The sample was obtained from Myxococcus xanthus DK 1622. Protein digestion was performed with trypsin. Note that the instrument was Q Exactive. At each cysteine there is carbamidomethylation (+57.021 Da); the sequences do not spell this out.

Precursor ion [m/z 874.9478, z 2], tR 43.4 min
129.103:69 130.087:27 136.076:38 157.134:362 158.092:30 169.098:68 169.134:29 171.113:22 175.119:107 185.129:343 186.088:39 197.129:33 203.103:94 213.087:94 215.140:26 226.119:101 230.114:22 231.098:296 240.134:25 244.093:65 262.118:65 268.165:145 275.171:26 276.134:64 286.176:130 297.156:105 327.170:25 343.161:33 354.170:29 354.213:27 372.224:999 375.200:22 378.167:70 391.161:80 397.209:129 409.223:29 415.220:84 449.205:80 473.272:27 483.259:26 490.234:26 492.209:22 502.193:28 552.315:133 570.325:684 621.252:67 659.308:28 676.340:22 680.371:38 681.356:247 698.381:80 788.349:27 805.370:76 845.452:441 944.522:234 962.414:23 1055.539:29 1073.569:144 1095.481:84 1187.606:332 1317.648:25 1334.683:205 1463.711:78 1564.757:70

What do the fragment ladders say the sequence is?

Precursor neutral mass is 1747.881 Da (m/z 874.9478, charge state 2+).

Reading from the C-terminal end, the y series starts at water plus a proton (19.018):
y ion 275.171: +256.153 = maybe K + Q; order not shown
y ion 372.224: +97.053 = P
y ion 473.272: +101.048 = T
y ion 570.325: +97.053 = P
y ion 698.381: +128.056 = Q
y ion 845.452: +147.071 = F
y ion 944.522: +99.070 = V
y ion 1073.569: +129.047 = E
y ion 1187.606: +114.037 = N
y ion 1334.683: +147.077 = F
y ion 1463.711: +129.028 = E
y ion 1564.757: +101.046 = T
The whole peptide (MH+) lies 184.13 above the last y ion, matching maybe A + L/I; order not shown

b series, N-terminal residue first, counted from a proton (1.007):
b2 185.129: +184.122 = maybe A + L/I; order not shown
b3 286.176: +101.047 = T
b4 415.220: +129.044 = E
b6 676.340: +261.120 = maybe F + N; order not shown
b7 805.370: +129.030 = E

What the steps support is {184.122}TEFNEVFQPTP{256.153}; they leave the rest open.

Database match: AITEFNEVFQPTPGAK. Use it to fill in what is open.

The gap of 184.122 is AI, calculated 184.121.
The gap of 256.153 is GAK, calculated 256.154.
Calculated mass 1747.878 Da; observed 1747.881 Da.

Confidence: 99%
Peak annotations:
  275.171 y3 +GAK
  372.224 y4 +P
  473.272 y5 +T
  570.325 y6 +P
  698.381 y7 +Q
  845.452 y8 +F
  944.522 y9 +V
  1073.569 y10 +E
  1187.606 y11 +N
  1334.683 y12 +F
  1463.711 y13 +E
  1564.757 y14 +T
  185.129 b2 +AI
  286.176 b3 +T
  415.220 b4 +E
  676.340 b6 +FN
  805.370 b7 +E
  129.103 y1-H2O
  130.087 y1-NH3
  354.213 y4-H2O
  552.315 y6-H2O
  680.371 y7-H2O
  681.356 y7-NH3
  1055.539 y10-H2O
  1317.648 y12-NH3
  268.165 b3-H2O
  397.209 b4-H2O
  659.308 b6-NH3
  788.349 b7-NH3
  157.134 a2
  197.129 internal IT-H2O
  203.103 internal TE-CO
  213.087 internal TE-H2O
  215.140 internal IT
  226.119 internal QP
  231.098 internal TE
  244.093 internal NE
  262.118 internal FN
  276.134 internal FQ
  343.161 internal NEV
  375.200 internal VFQ
  378.167 internal TEF
  391.161 internal EFN
  492.209 internal TEFN